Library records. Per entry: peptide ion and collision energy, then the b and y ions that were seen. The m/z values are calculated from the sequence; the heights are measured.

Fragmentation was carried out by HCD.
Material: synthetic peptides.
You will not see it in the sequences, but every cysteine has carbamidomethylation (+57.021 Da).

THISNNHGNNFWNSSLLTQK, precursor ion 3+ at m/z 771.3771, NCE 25
147.11 7 y1
239.11 60 b2
275.17 4 y2
352.20 22 b3
376.22 14 y3
488.22 10 b9^2+
489.30 9 y4
545.24 26 b10^2+
618.78 34 b11^2+
689.42 4 y6
711.82 17 b12^2+
768.84 16 b13^2+
776.45 12 y7
823.41 4 y14^2+
855.87 4 b15^2+
890.49 24 y8
968.96 4 b17^2+
980.97 51 y17^2+
1019.48 4 b18^2+
1037.51 100 y18^2+
1076.57 27 y9

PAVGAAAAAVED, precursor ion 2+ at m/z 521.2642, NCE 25
134.04 35 y1
169.10 3 b2
263.09 41 y2
268.17 5 b3
362.16 13 y3
396.22 8 b5
433.19 4 y4
467.26 12 b6
504.23 7 y5
538.30 16 b7
609.34 31 b8
680.37 100 b9
779.44 41 b10
908.48 11 b11

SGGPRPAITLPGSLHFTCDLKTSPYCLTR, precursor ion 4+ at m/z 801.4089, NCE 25
175.12 11 y1
405.20 12 y6^2+
419.23 19 b9^2+
499.24 6 y8^2+
563.29 10 y9^2+
619.83 36 y10^2+
633.63 7 y15^3+
671.33 6 y16^3+
700.34 6 y17^3+
719.35 5 y18^3+
721.40 13 b15^2+
736.41 20 b8
751.70 100 y19^3+
757.36 16 y12^2+
769.74 11 b22^3+
789.39 6 y20^3+
807.88 11 y13^2+
809.40 44 y6
837.46 45 b9
881.42 19 y14^2+
896.43 30 y7
925.47 10 b18^2+
949.95 23 y15^2+
950.54 64 b10
976.49 9 b27^3+
982.99 64 b19^2+
997.48 50 y8
1006.49 7 y16^2+
1039.53 29 b20^2+
1050.01 5 y17^2+
1078.52 16 y18^2+
1125.57 6 y9
1127.04 72 y19^2+
1238.66 5 y10
1304.73 9 b14

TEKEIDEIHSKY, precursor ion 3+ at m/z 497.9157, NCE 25
182.08 11 y1
231.10 23 b2
267.64 22 y4^2+
310.18 5 y2
324.18 25 y5^2+
358.68 3 b6^2+
359.19 3 b3
388.70 14 y6^2+
397.21 16 y3
423.20 5 b7^2+
446.21 5 y7^2+
488.24 8 b4
502.76 11 y8^2+
534.27 35 y4
548.27 9 b9^2+
567.28 18 y9^2+
591.79 2 b10^2+
601.32 6 b5
631.32 100 y10^2+
647.35 7 y5
655.83 20 b11^2+
695.85 8 y11^2+
716.35 13 b6
776.39 4 y6
845.39 24 b7
891.42 6 y7
958.47 7 b8
1004.50 3 y8
1133.55 3 y9

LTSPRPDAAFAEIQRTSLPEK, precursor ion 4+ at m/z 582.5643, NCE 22
147.11 1 y1
215.14 19 b2
373.21 1 y3
419.72 1 b8^2+
455.24 1 b9^2+
473.59 2 y12^3+
497.27 1 y13^3+
520.95 1 y14^3+
536.31 2 y9^2+
564.30 2 b11^2+
591.64 1 y16^3+
600.83 3 y10^2+
636.35 7 y11^2+
643.68 1 y17^3+
674.37 1 y6
676.03 17 y18^3+
685.36 1 b13^2+
705.04 100 y19^3+
709.89 6 y12^2+
727.71 1 b20^3+
738.72 37 y20^3+
745.40 1 y13^2+
767.40 2 b7
780.92 4 y14^2+
909.48 2 b9

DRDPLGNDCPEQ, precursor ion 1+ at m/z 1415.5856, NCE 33
147.08 2 y1
272.14 8 b2
373.17 17 y3
387.16 41 b3
533.20 9 y4
597.30 3 b5
648.23 1 y5
654.32 3 b6
762.27 1 y6
768.36 14 b7
819.29 4 y7
883.39 100 b8
1029.43 19 y9
1043.42 7 b9
1144.46 2 y10
1269.52 9 b11
1300.56 29 y11